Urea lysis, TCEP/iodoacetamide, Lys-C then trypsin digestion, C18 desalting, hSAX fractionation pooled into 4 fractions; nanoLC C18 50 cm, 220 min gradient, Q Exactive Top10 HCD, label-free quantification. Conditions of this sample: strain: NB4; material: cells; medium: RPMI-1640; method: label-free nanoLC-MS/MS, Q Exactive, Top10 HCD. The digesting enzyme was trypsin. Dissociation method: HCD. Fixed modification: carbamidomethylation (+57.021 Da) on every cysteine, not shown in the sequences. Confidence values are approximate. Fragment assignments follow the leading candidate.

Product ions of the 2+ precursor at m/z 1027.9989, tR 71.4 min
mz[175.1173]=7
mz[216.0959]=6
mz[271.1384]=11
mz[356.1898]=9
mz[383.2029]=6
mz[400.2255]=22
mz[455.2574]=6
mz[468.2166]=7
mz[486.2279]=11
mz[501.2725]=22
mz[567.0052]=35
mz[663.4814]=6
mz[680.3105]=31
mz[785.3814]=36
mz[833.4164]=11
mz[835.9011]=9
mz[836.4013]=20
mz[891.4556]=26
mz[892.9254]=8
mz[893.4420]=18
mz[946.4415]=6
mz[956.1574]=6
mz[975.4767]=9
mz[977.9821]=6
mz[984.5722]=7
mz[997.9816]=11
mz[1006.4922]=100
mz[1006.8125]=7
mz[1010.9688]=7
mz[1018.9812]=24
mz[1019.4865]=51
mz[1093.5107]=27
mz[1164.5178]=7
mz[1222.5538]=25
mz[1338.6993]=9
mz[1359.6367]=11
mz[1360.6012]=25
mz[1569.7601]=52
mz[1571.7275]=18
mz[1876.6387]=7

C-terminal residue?
Arginine [R].

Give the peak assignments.
175.1173: y1 +R, 400.2255: y3 +PQ, 501.2725: y4 +T, 891.4556: y8, 1006.4922: y9 +D, 1093.5107: y10 +S, 1222.5538: y11 +E, 1359.6367: y12 +H, 680.3105: y12^2, 1569.7601: y14 +PL, 785.3814: y14^2, 835.9011: y15^2 +T, 892.9254: y16^2 +N, 977.9821: y18^2 +GL, 271.1384: b3 +[Carbamyl]-GGL, 486.2279: b5 +NT, 833.4164: b8 +PLH, 1164.5178: b11 +ESD, 383.2029: y3-NH3, 468.2166: b5-H2O, 1018.9812: precursor-H2O^2, 1019.4865: precursor-NH3^2, 216.0959: internal-NT

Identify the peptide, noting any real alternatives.
[Carbamyl]-GGLNTPLHESDFSGVTPQR
Probability: 99%

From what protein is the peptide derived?
Cell division cycle 5-like protein (CDC5L, Q99459), residues 381 to 399.

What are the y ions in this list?
y1, y3, y4, y8, y9, y10, y11, y12, y14, y15, y16 and y18.